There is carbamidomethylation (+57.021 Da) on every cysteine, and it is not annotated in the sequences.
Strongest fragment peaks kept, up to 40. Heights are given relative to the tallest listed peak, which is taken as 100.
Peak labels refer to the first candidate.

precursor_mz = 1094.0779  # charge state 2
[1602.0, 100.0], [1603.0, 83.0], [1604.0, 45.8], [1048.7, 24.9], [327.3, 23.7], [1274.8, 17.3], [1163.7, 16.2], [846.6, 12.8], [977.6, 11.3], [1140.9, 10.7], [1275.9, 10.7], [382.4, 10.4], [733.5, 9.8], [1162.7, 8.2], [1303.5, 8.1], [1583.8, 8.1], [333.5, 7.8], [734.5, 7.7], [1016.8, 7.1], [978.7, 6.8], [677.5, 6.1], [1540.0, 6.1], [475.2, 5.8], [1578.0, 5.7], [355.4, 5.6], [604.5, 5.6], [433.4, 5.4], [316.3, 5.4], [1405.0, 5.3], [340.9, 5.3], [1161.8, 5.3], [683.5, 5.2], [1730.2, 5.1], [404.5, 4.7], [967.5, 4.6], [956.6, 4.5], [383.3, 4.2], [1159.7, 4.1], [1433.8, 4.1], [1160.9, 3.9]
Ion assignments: 333.5 -> y3 +GTR | 404.5 -> y4 +A | 475.2 -> y5 +A | 604.5 -> y6 +E | 733.5 -> y7 +E | 846.6 -> y8 +I | 977.6 -> y9 +M | 1048.7 -> y10 +A | 1161.8 -> y11 +L | 1274.8 -> y12 +I | 1602.0 -> y15 +PTE | 1730.2 -> y16 +K | 327.3 -> b3 +VLN | 683.5 -> b6 +MKP | 956.6 -> b18(2+) | 316.3 -> y3-NH3 | 1583.8 -> b14 or y15-H2O | 978.7 -> y9+i | 1275.9 -> y12+i | 1603.0 -> y15+i
Ranked matches:
#1 VLNMKPTEILAMIEEAAGTR, probability 0.99
Elemental formula: C94H163N25O30S2
Monoisotopic mass: 2186.1439 Da
Explained intensity: 67%
Cleavages seen: 15 of 19
Protein match: Structural maintenance of chromosomes protein 2 (SMC2, Q90988)

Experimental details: Origin (species): Gallus gallus. Cleaved with trypsin. The spectra were recorded on LTQ Orbitrap Velos. The fragment scans are low resolution (about ±0.5 m/z).